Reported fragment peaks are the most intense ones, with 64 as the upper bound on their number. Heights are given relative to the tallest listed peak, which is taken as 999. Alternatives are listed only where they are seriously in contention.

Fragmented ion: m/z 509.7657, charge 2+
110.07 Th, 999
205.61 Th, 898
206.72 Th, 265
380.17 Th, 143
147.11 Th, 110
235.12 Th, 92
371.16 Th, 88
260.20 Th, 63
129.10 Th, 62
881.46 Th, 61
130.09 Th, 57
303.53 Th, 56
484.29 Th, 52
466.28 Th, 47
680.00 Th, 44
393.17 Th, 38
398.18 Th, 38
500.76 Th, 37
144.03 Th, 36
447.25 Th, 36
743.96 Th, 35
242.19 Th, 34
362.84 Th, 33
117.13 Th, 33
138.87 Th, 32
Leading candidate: HPYHHSIK
Estimated confidence: 0.99
Close rivals: none close
Calculated mass: 1017.5144 Da | Matched intensity: 56% | Bond coverage: 6 of 7 | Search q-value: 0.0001 | Residues whose order the peaks leave open: H5-S6
Fragment matches:
- imm(H), 110.07
- y(1)-H2O, 129.10
- y(1)-NH3, 130.09
- y(1), 147.11
- b(2), 235.12
- y(2)-H2O, 242.19
- y(2), 260.20
- b(6)-H2O(2+), 371.16
- b(6)(2+), 380.17
- b(3), 398.18
- y(4)-H2O, 466.28
- y(4), 484.29
- p-H2O(2+), 500.76
- y(7), 881.46

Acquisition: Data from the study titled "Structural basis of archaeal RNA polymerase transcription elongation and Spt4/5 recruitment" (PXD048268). Sample source (organism): Pyrococcus furiosus. Conditions of this sample: material: His-tag affinity eluate from cell lysate; genotype: His-tagged rpoD (RNA polymerase subunit D); treatment: pulldown bait: His-tagged RNA polymerase; time: 12 hours growth; medium: half-strength SME with yeast extract, peptone, pyruvate; setting: 95 °C, anaerobic. Enzymatic digestion was performed using trypsin. Data were collected on Q Exactive HF.